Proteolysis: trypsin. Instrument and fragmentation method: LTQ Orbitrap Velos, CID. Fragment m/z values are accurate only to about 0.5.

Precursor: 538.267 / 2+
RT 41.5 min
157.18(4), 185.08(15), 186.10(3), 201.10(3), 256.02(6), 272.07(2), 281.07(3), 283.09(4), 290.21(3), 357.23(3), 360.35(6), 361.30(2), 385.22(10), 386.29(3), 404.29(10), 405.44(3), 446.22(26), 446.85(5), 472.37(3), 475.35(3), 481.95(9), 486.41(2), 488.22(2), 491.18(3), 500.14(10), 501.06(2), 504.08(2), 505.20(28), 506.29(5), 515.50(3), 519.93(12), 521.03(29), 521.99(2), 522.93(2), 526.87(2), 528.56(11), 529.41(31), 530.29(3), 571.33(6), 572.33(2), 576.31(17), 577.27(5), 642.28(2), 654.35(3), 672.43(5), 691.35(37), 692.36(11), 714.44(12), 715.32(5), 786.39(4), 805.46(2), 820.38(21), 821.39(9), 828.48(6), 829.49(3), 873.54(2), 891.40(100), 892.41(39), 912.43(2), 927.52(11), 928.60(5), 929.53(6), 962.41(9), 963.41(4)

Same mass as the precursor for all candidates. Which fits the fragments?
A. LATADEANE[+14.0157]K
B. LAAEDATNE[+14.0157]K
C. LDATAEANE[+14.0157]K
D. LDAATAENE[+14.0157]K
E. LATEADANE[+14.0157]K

B: LAAEDATNE[+14.0157]K. Ion matches (b and y): 14 for A, 18 for B, 9 for C, 8 for D and 12 for E.

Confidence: 90%
Assignments: y2 290.21; y3 404.29; y4 505.20; y5 576.31; y6 691.35; y7 820.38; y8 891.40; y8^2 446.22; y9 962.41; y9^2 481.95; b2 185.08; b3 256.02; b4 385.22; b5 500.14; b6 571.33; b7 672.43; b8 786.39; b9 929.53; y2-18 272.07; y4-17 488.22; b7-18 654.35; b9-17 912.43; a2 157.18; a4 357.23; prec-18^2 529.41; y3 13C 405.44; b5 13C 501.06; y4 13C 506.29; b6 13C 572.33; y5 13C 577.27; y6 13C 692.36; y7 13C 821.39; y8 13C 892.41; y9 13C 963.41